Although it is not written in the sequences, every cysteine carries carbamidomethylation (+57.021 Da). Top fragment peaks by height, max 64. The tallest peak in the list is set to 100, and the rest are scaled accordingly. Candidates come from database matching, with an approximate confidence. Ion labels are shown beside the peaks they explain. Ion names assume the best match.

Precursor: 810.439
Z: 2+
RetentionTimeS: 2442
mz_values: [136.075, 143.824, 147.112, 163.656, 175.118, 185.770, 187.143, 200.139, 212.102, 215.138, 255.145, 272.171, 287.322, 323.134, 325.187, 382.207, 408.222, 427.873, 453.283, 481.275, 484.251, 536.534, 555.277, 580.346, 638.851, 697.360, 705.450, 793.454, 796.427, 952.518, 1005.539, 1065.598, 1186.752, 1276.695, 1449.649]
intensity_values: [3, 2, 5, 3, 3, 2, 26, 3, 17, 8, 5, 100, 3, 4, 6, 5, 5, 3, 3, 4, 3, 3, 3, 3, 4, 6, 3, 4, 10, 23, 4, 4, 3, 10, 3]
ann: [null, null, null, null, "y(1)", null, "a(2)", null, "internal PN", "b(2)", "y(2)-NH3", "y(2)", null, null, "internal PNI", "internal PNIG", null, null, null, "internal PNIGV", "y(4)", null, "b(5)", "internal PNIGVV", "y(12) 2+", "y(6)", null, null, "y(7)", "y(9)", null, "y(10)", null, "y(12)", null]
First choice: TIEPNIGVVNVPDPR
Confidence: 99%
Mods: none | Elemental formula: C71H118N20O23 | Matched intensity: 81% | Backbone bonds with an ion: 9 of 14 | Protein: Ribosome-binding ATPase YchF (ychF, A5FH20) | Taxon: Flavobacterium johnsoniae | Observed mass: 1618.863 Da

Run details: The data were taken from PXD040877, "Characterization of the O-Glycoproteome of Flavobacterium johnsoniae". The specimen is from Flavobacterium johnsoniae UW101. Sample details: strain: UW101; extract: SDS-PAGE gel bands, trypsin digest. Enzyme used for proteolysis: trypsin. Instrument used: Orbitrap Fusion Lumos.